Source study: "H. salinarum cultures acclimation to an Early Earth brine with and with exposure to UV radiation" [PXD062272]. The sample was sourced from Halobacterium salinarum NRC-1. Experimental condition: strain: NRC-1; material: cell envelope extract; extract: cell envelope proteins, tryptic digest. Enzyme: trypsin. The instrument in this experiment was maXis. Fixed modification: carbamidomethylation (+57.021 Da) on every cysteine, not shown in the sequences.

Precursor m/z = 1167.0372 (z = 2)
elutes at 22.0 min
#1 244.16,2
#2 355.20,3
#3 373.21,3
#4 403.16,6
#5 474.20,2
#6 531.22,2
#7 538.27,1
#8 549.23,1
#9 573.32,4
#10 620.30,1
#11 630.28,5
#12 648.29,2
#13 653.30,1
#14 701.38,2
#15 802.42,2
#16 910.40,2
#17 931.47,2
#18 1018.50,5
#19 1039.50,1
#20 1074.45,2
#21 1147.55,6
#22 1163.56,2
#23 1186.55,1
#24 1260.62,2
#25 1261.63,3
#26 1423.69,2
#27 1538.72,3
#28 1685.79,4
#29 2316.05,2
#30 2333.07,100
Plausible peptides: {"EQYAGVFDYLESETGASIEPK": "99%"}
Chemical formula: C104H153N23O38
Theoretical neutral mass: 2332.0747 Da
Precursor mass error: -6.4 ppm
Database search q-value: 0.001
Source protein: ABC-type transport system periplasmic substrate-binding protein (Probable substratephosphate/phosphonate) (hpb, Q9HNI7)
Location: 52-72
Taxon: Halobacterium salinarum
Precursor neutral mass: 2332.060 Da
Stretches of unproven order: E1-G5, G15-A16, S17-I18, P20-K21
Marked peaks:
#1 244.16,2 (y2+)
#2 355.20,3 (y3-H2O+)
#3 373.21,3 (y3+)
#4 403.16,6 (b3-H2O+)
#5 474.20,2 (b4-H2O+)
#6 531.22,2 (b5-H2O+)
#7 538.27,1 (?)
#8 549.23,1 (b5+)
#9 573.32,4 (y5+)
#10 620.30,1 (a6+)
#11 630.28,5 (b6-H2O+)
#12 648.29,2 (b6+)
#13 653.30,1 (?)
#14 701.38,2 (y7+)
#15 802.42,2 (y8+)
#16 910.40,2 (b8+)
#17 931.47,2 (y9+)
#18 1018.50,5 (y10+)
#19 1039.50,1 (?)
#20 1074.45,2 (?)
#21 1147.55,6 (y11+)
#22 1163.56,2 (?)
#23 1186.55,1 (b10+)
#24 1260.62,2 (y12+)
#25 1261.63,3 (?)
#26 1423.69,2 (y13+)
#27 1538.72,3 (y14+)
#28 1685.79,4 (y15+)
#29 2316.05,2 (?)
#30 2333.07,100 (prec+)